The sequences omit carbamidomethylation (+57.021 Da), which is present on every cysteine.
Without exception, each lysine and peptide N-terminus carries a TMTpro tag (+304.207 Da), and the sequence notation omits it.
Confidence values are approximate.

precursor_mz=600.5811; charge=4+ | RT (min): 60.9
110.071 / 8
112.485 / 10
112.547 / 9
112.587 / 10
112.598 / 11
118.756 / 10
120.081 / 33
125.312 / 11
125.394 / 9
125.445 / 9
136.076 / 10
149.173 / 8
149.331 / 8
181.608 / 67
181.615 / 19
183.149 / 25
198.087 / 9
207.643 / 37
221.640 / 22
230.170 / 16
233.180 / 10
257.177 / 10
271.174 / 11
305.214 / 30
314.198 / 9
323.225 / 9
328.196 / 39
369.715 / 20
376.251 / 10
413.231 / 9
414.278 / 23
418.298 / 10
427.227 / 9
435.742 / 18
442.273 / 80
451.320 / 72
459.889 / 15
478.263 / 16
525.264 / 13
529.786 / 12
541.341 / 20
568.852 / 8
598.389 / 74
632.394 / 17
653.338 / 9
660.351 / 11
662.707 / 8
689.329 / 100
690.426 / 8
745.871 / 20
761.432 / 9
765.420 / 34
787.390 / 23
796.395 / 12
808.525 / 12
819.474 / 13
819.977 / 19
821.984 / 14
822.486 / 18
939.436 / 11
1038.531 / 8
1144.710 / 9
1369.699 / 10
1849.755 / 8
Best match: HVNTNPLCDLTPIFK, carrying a sodium ion in place of a proton (+21.982 Da) at an undetermined site [90%]
Taxon: Homo sapiens | Precursor neutral mass: 2398.295 Da
Explained peaks: 451.320: y1, 598.389: y2, 808.525: y4, 660.351: y8^2+, 765.420: y10^2+, 442.273: b1, 221.640: b1^2+, 541.341: b2, 271.174: b2^2+, 328.196: b3^2+, 435.742: b5^2+, 689.329: b9^2+, 745.871: b10^2+, 796.395: b11^2+, 369.715: b4-H2O^2+, 427.227: b5-NH3^2+, 787.390: b11-H2O^2+, 414.278: a1, 110.071: Imm-H, 120.081: Imm-F, 305.214: whole tag

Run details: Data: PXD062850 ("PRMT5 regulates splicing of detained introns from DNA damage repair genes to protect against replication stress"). Species: Homo sapiens. Sample conditions: material: Merkel cell carcinoma cells. Proteins were cut into peptides with trypsin. The measurements used Orbitrap Eclipse as the mass spectrometer and HCD for fragmentation.